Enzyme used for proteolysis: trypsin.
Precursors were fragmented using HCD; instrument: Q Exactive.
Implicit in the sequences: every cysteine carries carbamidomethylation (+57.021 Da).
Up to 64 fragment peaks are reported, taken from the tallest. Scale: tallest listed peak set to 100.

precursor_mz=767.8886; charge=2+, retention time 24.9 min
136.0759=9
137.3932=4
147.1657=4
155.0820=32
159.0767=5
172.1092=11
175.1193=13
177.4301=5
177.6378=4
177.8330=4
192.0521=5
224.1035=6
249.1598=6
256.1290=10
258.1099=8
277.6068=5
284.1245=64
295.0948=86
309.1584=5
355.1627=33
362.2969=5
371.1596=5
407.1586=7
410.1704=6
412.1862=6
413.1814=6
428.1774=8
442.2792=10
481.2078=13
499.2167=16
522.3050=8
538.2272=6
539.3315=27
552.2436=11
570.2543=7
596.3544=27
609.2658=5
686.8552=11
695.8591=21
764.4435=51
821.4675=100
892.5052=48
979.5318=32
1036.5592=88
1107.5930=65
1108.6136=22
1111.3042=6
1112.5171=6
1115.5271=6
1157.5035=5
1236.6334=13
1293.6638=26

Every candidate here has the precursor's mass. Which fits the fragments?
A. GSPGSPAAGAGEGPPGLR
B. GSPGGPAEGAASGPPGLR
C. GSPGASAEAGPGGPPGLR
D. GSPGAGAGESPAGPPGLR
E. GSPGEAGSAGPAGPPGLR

The answer is E.

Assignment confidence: 99%
Matched peaks:
821.4675: y9
1036.5592: y12
1107.5930: y13
284.1245: int(PGE)
764.4435: y8
892.5052: y10
355.1627: int(PGEA)
155.0820: int(PG)
979.5318: y11
596.3544: y6
539.3315: y5
1293.6638: y15
695.8591: y16^2
499.2167: b6
481.2078: b6-H2O
175.1193: y1
1236.6334: y14
686.8552: y16-H2O^2
442.2792: y4
258.1099: int(GEA)
428.1774: b5
522.3050: y5-NH3
410.1704: b5-H2O
538.2272: b7-H2O
224.1035: b3-H2O
412.1862: int(PGEAG)
159.0767: int(SA)
309.1584: int(GPPG)
371.1596: int(SPGE)